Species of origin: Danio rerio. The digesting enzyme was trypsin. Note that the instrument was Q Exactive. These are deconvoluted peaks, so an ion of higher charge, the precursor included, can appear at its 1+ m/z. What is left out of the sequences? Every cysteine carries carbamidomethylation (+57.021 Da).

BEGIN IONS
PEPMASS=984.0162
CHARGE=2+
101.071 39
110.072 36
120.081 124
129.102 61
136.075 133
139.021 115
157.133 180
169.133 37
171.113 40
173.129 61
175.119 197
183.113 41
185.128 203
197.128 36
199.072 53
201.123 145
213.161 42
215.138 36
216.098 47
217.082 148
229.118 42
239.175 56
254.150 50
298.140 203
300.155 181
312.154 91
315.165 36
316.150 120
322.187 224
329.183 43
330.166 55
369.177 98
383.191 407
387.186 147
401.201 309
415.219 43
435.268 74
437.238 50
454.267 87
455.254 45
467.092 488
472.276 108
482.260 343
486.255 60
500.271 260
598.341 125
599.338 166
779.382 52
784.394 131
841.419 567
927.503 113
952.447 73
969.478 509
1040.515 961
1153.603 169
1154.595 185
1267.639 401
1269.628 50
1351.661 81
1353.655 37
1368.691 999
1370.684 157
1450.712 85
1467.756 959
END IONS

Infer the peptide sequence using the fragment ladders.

The precursor appears at m/z 984.0162 with charge 2+; its neutral mass is 1966.018 Da.

Reading from the C-terminal end, the y series starts at water plus a proton (19.018):
y1 175.119: +156.101 = R
y2 322.187: +147.068 = F
y3 435.268: +113.081 = L/I
y 784.394: +349.126 = a gap that could be W + Y
y 841.419: +57.025 = G
y 969.478: +128.059 = Q
y 1040.515: +71.037 = A
y 1153.603: +113.088 = L/I
y 1267.639: +114.036 = N
y 1368.691: +101.052 = T
y 1467.756: +99.065 = V
End of the y ladder to MH+: 499.27 = unidentified residues

The b-ion series, read from the N-terminus, with a start of 1.007 (one proton):
b2 185.128: +184.121 = a gap that could be A + L/I
b3 300.155: +115.027 = D
b4 401.201: +101.046 = T
b5 500.271: +99.070 = V
b6 599.338: +99.067 = V

From these steps alone: [184.121 Da]DTVVTNLAQG[349.126 Da]LFR. Mass does not tell L from I, so L stands for either.

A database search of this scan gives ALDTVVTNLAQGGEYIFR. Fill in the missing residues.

184.121 = AL (calculated 184.121)
349.126 = GEY (calculated 349.127)
The peptide's calculated mass is 1966.016 Da.

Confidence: 99%
Explained peaks: 175.119 -> y1, 322.187 -> y2, 435.268 -> y3, 784.394 -> y6, 841.419 -> y7, 969.478 -> y8, 1040.515 -> y9, 1153.603 -> y10, 1267.639 -> y11, 1368.691 -> y12, 1467.756 -> y13, 185.128 -> b2, 300.155 -> b3, 401.201 -> b4, 500.271 -> b5, 599.338 -> b6, 952.447 -> y8-NH3, 383.191 -> b4-H2O, 482.260 -> b5-H2O, 157.133 -> a2, 472.276 -> a5, 173.129 -> TV-CO internal, 183.113 -> TV-H2O internal, 199.072 -> DT-H2O internal, 201.123 -> TV internal, 216.098 -> TN internal, 217.082 -> DT internal, 229.118 -> LD internal, 298.140 -> DTV-H2O internal, 312.154 -> LDT-H2O internal, 315.165 -> VTN internal, 316.150 -> DTV internal, 329.183 -> TNL internal, 330.166 -> LDT internal, 415.219 -> DTVV internal, 101.071 -> Q immonium, 120.081 -> F immonium, 136.075 -> Y immonium